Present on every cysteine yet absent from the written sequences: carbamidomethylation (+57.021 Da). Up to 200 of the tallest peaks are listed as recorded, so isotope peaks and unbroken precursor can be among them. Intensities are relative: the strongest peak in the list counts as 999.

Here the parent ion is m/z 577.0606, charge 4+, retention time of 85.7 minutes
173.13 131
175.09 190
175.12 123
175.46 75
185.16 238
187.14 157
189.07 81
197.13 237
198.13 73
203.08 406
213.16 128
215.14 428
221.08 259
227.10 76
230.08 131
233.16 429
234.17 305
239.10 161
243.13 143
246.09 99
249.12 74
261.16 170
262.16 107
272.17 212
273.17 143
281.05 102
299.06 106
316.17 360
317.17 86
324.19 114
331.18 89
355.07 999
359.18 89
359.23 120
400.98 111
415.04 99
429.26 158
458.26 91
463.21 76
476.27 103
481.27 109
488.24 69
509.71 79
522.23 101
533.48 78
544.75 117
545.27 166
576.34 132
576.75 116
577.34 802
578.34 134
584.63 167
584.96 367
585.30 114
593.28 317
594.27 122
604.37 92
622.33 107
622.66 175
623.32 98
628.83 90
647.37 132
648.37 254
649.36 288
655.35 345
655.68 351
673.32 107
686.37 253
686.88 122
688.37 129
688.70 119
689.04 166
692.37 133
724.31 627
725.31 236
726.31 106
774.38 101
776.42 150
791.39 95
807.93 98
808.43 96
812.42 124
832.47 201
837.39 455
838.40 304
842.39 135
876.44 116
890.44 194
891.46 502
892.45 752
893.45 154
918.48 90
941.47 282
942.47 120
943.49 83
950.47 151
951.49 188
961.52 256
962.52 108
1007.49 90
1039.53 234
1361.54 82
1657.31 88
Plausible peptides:
  EIVVIHQDPEALEDIKSLEK, 99%
PTMs: none
Monoisotopic mass: 2304.2213 Da
Bond coverage: 11 of 19
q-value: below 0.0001
From protein: Isoleucine--tRNA ligase, cytoplasmic (Iars1, G3HP24)
Residues: 849-868
Neutral mass: 2304.213 Da
Peak labels: 215.14: a2 | 243.13: b2 | 324.19: b3-H2O | 359.23: y6++ | 458.26: y4-H2O | 476.27: y4 | 481.27: y8++ | 584.63: y15+++ | 604.37: y5 | 622.33: y16+++ | 622.66: y16+++ isotope | 628.83: y11-H2O++ | 655.35: y17+++ | 655.68: y17+++ isotope | 686.37: y12++ | 686.88: y12++ isotope | 688.37: y18+++ | 688.70: y18+++ isotope | 689.04: y18+++ 2nd isotope | 807.93: y14++ | 808.43: y14++ isotope | 832.47: y7 | 876.44: y15++ | 961.52: y8 | 962.52: y8 isotope
Probable co-eluting peptide: MALLMAEMSR, 2+, precursor 576.78. Ions: 175.12: y1 | 203.08: b2 | 316.17: b3 | 522.23: y4 | 593.28: y5 | 724.31: y6 | 837.39: y7

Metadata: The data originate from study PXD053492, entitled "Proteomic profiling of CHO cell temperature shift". Derived from Cricetulus griseus. Protease: trypsin. How were the spectra acquired? On Orbitrap Eclipse, using HCD.